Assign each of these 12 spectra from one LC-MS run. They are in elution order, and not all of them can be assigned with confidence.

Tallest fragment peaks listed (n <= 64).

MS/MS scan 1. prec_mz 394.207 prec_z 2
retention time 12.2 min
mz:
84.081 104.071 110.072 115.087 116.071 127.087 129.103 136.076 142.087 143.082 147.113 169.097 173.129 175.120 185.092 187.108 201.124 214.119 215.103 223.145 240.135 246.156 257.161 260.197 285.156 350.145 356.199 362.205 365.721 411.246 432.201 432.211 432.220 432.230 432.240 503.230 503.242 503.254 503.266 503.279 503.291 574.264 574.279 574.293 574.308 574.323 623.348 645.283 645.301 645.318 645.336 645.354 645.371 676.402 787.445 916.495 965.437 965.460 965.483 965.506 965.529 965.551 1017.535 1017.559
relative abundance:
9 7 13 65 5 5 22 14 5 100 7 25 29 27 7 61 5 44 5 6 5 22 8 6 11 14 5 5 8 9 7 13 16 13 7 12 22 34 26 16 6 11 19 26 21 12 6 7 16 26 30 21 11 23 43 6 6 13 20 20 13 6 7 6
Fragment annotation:
175.12	y1 +R
246.16	y2 +A
432.22	y4 +GE
503.25	y5 +A
574.29	y6 +A
645.34	y7 +A
143.08	b2 +AA
214.12	b3 +A
285.16	b4 +A
356.20	b5 +A
115.09	a2
257.16	a4
Interpretation: AAAAAGEAR [85%]
Calculated monoisotopic mass: 786.3984 Da; Backbone bonds with an ion: 6 of 8; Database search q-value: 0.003; Species: Homo sapiens; Order not fixed by the main ion series: G6-E7

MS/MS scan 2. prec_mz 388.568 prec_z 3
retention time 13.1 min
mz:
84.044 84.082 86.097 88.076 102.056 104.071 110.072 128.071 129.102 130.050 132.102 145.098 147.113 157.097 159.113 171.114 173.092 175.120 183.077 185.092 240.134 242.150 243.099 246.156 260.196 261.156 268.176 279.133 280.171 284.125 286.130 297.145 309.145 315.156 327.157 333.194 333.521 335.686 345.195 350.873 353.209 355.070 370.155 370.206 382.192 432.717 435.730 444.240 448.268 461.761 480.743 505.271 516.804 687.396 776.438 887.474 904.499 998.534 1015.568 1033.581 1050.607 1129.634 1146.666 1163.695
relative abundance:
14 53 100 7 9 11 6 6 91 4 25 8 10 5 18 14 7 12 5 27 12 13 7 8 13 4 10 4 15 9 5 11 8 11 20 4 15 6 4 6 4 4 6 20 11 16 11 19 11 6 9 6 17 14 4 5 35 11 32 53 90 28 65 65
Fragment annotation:
132.10	y1 +I
260.20	y2 +K
448.27	b3 +KRY
353.21	b5²⁺ +KE
776.44	b6 +A
904.50	b7 +Q
516.80	b8²⁺ +K
268.18	b2-NH3
280.17	b4-NH3²⁺
687.40	b5-H2O
887.47	b7-NH3
444.24	b7-NH3²⁺
1015.57	b8-NH3
1163.70	p
84.04	imm. E-H2O
84.08	imm. K-NH3
86.10	imm. L/I
102.06	imm. E
Interpretation: KRYKEAQKI [85%]
Calculated monoisotopic mass: 1162.6822 Da; Backbone bonds with an ion: 5 of 8; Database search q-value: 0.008; Species: Homo sapiens; Order not fixed by the main ion series: K1-Y3, K4-E5

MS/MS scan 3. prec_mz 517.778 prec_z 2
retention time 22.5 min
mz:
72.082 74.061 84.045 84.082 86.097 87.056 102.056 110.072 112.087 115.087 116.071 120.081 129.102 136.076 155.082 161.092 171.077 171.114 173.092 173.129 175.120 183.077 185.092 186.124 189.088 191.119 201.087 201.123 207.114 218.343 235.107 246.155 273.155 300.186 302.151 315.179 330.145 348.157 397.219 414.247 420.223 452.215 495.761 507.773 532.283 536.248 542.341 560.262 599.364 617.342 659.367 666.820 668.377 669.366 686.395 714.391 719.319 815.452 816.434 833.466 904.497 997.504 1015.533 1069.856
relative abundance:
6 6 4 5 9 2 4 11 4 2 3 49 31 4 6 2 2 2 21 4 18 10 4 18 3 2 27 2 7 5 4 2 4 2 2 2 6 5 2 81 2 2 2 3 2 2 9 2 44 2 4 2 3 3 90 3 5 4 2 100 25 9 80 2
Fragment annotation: none made
Interpretation: none found

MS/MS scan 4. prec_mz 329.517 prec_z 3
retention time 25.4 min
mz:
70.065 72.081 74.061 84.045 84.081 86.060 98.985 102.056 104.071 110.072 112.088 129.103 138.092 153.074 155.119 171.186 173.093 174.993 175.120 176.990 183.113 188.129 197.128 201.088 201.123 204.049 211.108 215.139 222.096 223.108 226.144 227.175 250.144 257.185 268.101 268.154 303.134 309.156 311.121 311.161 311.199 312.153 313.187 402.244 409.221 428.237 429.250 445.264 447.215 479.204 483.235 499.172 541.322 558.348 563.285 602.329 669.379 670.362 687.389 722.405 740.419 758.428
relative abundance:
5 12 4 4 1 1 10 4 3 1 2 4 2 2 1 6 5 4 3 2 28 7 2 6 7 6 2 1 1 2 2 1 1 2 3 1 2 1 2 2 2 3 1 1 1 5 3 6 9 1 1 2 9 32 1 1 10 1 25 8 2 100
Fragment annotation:
175.12	y1 +R
445.26	y4 +GRG
558.35	y5 +L
687.39	y6 +E
758.43	y7 +A
429.25	y8²⁺ +V
428.24	y4-NH3
541.32	y5-NH3
669.38	y6-H2O
670.36	y6-NH3
740.42	y7-H2O
211.11	b2-H2O
102.06	a1
201.12	a2
173.09	internal AE-CO
201.09	internal AE
72.08	imm. V
84.05	imm. E-H2O
112.09	imm. R-NH3
Interpretation: EVAELGRGR [95%]
Calculated monoisotopic mass: 985.5305 Da; Backbone bonds with an ion: 6 of 8; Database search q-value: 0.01; Species: Homo sapiens; Order not fixed by the main ion series: G6-G8

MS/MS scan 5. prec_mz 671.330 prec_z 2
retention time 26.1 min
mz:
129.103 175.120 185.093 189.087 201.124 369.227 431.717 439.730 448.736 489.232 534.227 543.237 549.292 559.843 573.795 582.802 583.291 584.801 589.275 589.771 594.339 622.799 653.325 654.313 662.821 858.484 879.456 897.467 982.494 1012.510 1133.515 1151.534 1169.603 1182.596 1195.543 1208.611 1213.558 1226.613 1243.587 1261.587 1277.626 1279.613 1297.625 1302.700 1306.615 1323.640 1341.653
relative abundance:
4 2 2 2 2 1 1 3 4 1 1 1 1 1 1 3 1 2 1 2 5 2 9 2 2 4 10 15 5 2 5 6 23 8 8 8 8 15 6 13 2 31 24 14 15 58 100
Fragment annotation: none made
Interpretation: no reliable match

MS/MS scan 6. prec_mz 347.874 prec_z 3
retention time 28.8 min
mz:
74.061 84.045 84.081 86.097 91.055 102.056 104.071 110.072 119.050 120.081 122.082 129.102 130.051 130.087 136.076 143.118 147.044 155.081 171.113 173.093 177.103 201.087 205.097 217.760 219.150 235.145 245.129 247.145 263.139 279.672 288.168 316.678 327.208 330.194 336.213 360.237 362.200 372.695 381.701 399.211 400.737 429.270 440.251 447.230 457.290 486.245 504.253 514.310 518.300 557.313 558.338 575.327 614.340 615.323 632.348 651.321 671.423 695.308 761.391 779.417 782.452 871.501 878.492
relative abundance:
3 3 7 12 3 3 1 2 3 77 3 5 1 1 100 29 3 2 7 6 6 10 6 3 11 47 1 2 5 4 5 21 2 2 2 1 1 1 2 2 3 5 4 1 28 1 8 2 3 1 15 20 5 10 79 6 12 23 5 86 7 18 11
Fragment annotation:
74.06	y1²⁺ +K
558.34	y5
279.67	y5²⁺
671.42	y6 +L
336.21	y6²⁺
400.74	y7²⁺ +E
871.50	y8 +A
171.11	b2 +LG
129.10	y1-H2O
130.09	y1-NH3
327.21	y6-H2O²⁺
782.45	y7-H2O
143.12	a2
84.05	imm. E-H2O
84.08	imm. K-NH3
86.10	imm. L/I
102.06	imm. E
Interpretation: LGAELRASPK [80%]

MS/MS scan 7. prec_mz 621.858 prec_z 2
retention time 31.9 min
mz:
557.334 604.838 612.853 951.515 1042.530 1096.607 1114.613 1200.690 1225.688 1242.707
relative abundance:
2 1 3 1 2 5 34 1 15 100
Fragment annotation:
557.33	y9²⁺
1096.61	b9
951.52	b8-NH3
612.85	p-H2O²⁺
1242.71	p
Interpretation: EVARRWGIQK [60%]

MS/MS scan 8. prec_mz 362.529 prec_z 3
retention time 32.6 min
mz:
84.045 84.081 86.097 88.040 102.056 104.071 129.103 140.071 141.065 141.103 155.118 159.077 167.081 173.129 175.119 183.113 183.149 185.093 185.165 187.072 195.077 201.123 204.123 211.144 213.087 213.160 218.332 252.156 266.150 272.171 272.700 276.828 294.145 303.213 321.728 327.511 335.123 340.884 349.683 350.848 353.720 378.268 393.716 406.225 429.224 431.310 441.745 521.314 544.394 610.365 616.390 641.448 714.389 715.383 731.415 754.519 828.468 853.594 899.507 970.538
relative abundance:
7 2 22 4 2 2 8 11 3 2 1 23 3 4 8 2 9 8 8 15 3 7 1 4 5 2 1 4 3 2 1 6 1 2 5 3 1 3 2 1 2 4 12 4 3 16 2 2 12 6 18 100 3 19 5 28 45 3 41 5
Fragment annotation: none made
Interpretation: unassigned

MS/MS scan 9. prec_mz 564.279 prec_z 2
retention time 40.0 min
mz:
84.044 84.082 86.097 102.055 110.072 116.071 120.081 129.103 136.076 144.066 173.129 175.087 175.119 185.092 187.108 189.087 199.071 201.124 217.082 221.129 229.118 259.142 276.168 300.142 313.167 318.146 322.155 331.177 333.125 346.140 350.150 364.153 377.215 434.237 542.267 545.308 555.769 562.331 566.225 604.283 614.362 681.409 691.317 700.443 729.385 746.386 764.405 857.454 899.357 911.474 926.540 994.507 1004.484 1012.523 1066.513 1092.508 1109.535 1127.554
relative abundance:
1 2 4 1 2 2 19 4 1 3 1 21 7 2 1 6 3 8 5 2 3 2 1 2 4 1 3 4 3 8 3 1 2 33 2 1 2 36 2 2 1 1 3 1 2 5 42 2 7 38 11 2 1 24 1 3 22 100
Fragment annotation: none made
Interpretation: no confident match

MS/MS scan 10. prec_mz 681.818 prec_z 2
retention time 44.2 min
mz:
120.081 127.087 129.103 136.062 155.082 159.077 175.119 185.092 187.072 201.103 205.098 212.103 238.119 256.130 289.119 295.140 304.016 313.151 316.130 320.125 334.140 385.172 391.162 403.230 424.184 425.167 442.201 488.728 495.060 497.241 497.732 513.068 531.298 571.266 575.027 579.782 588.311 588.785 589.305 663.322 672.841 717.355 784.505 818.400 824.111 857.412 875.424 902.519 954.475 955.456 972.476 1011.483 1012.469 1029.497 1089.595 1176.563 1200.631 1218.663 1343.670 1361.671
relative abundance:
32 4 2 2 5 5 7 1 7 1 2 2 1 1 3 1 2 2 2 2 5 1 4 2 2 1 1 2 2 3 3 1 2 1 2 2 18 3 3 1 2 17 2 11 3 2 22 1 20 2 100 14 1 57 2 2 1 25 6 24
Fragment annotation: none made
Interpretation: unidentified

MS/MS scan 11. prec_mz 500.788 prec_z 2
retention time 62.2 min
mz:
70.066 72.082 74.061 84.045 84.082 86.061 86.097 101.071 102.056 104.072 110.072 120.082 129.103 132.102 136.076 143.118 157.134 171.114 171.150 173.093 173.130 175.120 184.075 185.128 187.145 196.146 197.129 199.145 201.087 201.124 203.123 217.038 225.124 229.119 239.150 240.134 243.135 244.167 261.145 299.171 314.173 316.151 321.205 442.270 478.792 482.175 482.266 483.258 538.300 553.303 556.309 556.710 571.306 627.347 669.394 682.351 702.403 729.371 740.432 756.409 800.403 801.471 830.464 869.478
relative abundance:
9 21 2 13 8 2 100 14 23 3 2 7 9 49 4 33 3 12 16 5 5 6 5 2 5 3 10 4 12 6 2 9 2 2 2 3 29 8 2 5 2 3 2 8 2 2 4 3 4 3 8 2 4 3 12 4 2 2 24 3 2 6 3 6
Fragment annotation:
132.10	y1 +L
261.15	y2 +E
702.40	y6
830.46	y7 +Q
171.11	b2 +GL
299.17	b3 +Q
556.31	b5 +KE
669.39	b6 +I
740.43	b7 +A
869.48	b8 +E
243.14	y2-H2O
314.17	y3-H2O
538.30	b5-H2O
143.12	a2
157.13	internal IA-CO
173.09	internal AE-CO
185.13	internal IA
201.09	internal AE
442.27	internal KEIA
84.05	imm. E-H2O
84.08	imm. K-NH3
86.10	imm. L/I
101.07	imm. Q
102.06	imm. E
Interpretation: GLQKEIAEL [80%]

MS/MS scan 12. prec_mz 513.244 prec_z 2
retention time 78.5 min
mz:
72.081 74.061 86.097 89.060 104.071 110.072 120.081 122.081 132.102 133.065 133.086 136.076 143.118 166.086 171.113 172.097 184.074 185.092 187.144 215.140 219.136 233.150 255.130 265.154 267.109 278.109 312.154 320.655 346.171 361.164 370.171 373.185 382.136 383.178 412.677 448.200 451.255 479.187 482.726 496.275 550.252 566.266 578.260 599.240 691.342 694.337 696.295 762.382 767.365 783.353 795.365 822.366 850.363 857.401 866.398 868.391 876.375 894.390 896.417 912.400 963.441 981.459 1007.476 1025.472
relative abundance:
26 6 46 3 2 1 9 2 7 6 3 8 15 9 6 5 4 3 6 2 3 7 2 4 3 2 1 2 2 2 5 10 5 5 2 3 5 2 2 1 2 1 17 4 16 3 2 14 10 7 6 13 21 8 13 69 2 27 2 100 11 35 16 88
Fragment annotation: none made
Interpretation: no peptide assigned

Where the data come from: The sample derives from Homo sapiens. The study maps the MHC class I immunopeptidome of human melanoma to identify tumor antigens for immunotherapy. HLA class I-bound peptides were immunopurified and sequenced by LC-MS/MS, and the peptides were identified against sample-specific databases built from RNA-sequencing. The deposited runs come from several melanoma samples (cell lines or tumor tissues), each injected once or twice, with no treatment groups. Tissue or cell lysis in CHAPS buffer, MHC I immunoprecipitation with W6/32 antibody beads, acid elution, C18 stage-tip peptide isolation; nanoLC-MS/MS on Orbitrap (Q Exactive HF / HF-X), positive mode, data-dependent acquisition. These peptides were analyzed without prior protease digestion.